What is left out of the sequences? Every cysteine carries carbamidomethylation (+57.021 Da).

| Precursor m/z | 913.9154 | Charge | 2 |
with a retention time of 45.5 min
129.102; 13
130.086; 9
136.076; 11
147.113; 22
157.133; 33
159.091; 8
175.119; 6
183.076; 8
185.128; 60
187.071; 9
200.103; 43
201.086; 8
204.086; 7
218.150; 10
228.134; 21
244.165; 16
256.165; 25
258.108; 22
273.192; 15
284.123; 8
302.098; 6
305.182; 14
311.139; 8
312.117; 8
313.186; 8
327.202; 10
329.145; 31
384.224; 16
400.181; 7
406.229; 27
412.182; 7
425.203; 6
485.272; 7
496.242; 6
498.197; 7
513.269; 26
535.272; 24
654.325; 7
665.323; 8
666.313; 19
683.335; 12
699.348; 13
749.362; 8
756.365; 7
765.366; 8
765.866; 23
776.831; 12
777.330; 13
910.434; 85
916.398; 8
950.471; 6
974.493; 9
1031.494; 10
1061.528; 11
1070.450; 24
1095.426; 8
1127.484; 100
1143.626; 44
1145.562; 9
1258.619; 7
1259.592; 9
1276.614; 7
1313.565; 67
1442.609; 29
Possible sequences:
1. ALAQEWGCPFMETSAK selected as M+1 - fairly confident, 90%
Modified residues: only the fixed ones
Elemental formula: C80H120N20O25S2
Matched intensity: 67%
Annotation:
y1-H2O: 129.102
y1-NH3: 130.086
y1: 147.113
a2: 157.133
imm W: 159.091
b2: 185.128
int. AQ: 200.103
y2: 218.150
b3: 256.165
int. QE: 258.108
y3: 305.182
int. LAQ: 313.186
int. AQE: 329.145
b4: 384.224
y4: 406.229
a5: 485.272
b5-NH3: 496.242
b5: 513.269
y5: 535.272
y6: 666.313
b6: 699.348
b7: 756.365
y13-H2O²⁺: 776.831
y13-NH3²⁺: 777.330
y8: 910.434
b8: 916.398
y10: 1127.484
y11: 1313.565
y12: 1442.609

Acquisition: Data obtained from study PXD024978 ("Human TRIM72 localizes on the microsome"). The sample analysed here came from Homo sapiens. Experimental condition: strain: HEK293T; material: TRIM72-bound microvesicle fraction (size exclusion chromatography); genotype: overexpression of 2xStrep-tagged human TRIM72; time: 48 h after transfection; extract: streptactin affinity purification and size exclusion fraction, FASP digest. The digestion used trypsin. Note that the data were acquired on Q Exactive with HCD fragmentation.